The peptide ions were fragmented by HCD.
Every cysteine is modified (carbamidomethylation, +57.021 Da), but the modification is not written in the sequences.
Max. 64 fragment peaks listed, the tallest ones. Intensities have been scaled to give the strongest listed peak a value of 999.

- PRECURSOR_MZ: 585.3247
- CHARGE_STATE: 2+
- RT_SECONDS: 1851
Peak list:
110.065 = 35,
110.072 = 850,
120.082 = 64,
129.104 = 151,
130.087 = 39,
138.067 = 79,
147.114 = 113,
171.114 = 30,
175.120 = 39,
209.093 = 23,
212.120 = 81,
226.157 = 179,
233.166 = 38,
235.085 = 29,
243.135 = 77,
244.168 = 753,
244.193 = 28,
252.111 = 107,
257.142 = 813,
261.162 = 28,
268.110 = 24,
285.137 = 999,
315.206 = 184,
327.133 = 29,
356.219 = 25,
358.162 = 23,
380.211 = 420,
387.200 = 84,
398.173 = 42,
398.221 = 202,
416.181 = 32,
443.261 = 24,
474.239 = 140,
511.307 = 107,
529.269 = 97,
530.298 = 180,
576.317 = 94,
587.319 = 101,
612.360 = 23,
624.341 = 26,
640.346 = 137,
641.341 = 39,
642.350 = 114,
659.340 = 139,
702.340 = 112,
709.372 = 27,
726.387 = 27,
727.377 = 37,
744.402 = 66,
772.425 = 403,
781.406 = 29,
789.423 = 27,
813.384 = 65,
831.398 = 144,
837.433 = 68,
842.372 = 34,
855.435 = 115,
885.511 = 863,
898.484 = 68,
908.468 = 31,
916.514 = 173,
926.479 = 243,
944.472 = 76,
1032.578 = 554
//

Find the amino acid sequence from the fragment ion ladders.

The 2+ precursor ion, m/z 585.3247, has neutral mass 1168.635 Da.

y series, C-terminal end first, starting from the mass of water plus a proton (19.018):
y1 147.114: +128.096 = K
y2 244.168: +97.054 = P
y3 315.206: +71.038 = A
y4 443.261: +128.055 = Q
y5 530.298: +87.037 = S
y6 659.340: +129.042 = E
y7 772.425: +113.085 = L/I
y8 885.511: +113.086 = L/I
y9 1032.578: +147.067 = F
From the last y ion to the intact peptide (MH+): 137.06 = H

From a start of one proton (1.007), the b ions read from the N-terminal end:
b2 285.137: +284.130 = a gap that could be F + H
b3 398.221: +113.084 = L/I
b4 511.307: +113.086 = L/I
b5 640.346: +129.039 = E
b6 727.377: +87.031 = S
b7 855.435: +128.058 = Q
b8 926.479: +71.044 = A
From the end of the b ladder to the whole peptide (MH+, less water): 225.15 = a gap that could be K + P

Assigned peptide HFLLESQAPK, theoretical mass 1168.624 Da. Note that the steps do not separate L from I.

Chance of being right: 99%
Peaks accounted for: y1 147.114, y2 244.168, y3 315.206, y4 443.261, y5 530.298, y6 659.340, y7 772.425, y8 885.511, y9 1032.578, b2 285.137, b3 398.221, b4 511.307, b5 640.346, b6 727.377, b7 855.435, b8 926.479, y1-H2O 129.104, y1-NH3 130.087, y2-H2O 226.157, b3-H2O 380.211, b6-H2O 709.372, b7-H2O 837.433, b8-H2O 908.468, a2 257.142, a8 898.484, precursor-H2O 2+ 576.317, int. FL-CO 233.166, int. LE 243.135, int. FL 261.162, int. LLE 356.219, int. ESQA 416.181, immonium H 110.072, immonium F 120.082